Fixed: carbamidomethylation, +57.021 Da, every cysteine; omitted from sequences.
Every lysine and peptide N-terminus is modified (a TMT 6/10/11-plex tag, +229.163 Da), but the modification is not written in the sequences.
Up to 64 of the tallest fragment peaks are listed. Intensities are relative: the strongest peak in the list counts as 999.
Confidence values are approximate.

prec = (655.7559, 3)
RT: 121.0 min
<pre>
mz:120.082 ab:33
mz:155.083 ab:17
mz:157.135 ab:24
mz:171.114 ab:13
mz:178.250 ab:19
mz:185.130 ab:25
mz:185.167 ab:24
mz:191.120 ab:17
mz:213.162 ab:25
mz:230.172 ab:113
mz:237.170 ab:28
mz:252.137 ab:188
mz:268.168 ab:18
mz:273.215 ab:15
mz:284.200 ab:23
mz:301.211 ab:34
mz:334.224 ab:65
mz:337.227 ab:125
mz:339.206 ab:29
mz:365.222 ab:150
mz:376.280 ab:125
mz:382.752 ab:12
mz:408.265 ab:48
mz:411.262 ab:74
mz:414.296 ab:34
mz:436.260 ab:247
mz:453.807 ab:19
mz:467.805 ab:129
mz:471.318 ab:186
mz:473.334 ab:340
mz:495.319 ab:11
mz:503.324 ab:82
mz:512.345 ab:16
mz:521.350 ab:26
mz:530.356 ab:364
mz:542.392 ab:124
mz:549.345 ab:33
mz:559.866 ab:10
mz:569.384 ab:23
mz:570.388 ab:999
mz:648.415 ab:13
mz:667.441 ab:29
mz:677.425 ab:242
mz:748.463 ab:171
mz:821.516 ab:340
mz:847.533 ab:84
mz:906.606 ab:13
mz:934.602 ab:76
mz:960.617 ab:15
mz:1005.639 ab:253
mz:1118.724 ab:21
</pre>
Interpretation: AIGVPPGLAIVAFGPK (high, 99%)
Formula: C89[13C]8H159N19[15N]2O21 | Matched intensity: 87% | Backbone bonds with an ion: 14 of 15 | Species: Desulfitobacterium hafniense | Measured neutral mass: 1964.246 Da
Peak labels:
<pre>
mz:120.082 ab:33 (immonium F)
mz:155.083 ab:17 (internal-PG)
mz:157.135 ab:24 (internal-LA-CO)
mz:171.114 ab:13 (internal-IG)
mz:178.250 ab:19 (n/a)
mz:185.130 ab:25 (internal-LA)
mz:185.167 ab:24 (internal-IV-CO)
mz:191.120 ab:17 (n/a)
mz:213.162 ab:25 (internal-IV)
mz:230.172 ab:113 (intact tag)
mz:237.170 ab:28 (y2++)
mz:252.137 ab:188 (internal-PPG)
mz:268.168 ab:18 (internal-PGL)
mz:273.215 ab:15 (a1)
mz:284.200 ab:23 (internal-AIV)
mz:301.211 ab:34 (b1)
mz:334.224 ab:65 (n/a)
mz:337.227 ab:125 (n/a)
mz:339.206 ab:29 (internal-PGLA)
mz:365.222 ab:150 (internal-PPGL)
mz:376.280 ab:125 (y1)
mz:382.752 ab:12 (n/a)
mz:408.265 ab:48 (n/a)
mz:411.262 ab:74 (n/a)
mz:414.296 ab:34 (b2)
mz:436.260 ab:247 (internal-PPGLA)
mz:453.807 ab:19 (n/a)
mz:467.805 ab:129 (n/a)
mz:471.318 ab:186 (b3)
mz:473.334 ab:340 (y2)
mz:495.319 ab:11 (n/a)
mz:503.324 ab:82 (n/a)
mz:512.345 ab:16 (y3-H2O)
mz:521.350 ab:26 (n/a)
mz:530.356 ab:364 (y3)
mz:542.392 ab:124 (a4)
mz:549.345 ab:33 (internal-PPGLAI)
mz:559.866 ab:10 (n/a)
mz:569.384 ab:23 (n/a)
mz:570.388 ab:999 (b4)
mz:648.415 ab:13 (n/a)
mz:667.441 ab:29 (b5)
mz:677.425 ab:242 (y4)
mz:748.463 ab:171 (y5)
mz:821.516 ab:340 (b7)
mz:847.533 ab:84 (y6)
mz:906.606 ab:13 (a8)
mz:934.602 ab:76 (b8)
mz:960.617 ab:15 (y7)
mz:1005.639 ab:253 (b9)
mz:1118.724 ab:21 (b10)
</pre>

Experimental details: Sample species: Desulfitobacterium hafniense DCB-2. Experimental condition: strain: DCB-2; material: cells; extract: OFF-Gel peptide fraction; fraction: 12. The protease here was trypsin. Note that the data were acquired on Orbitrap Fusion Lumos with HCD fragmentation.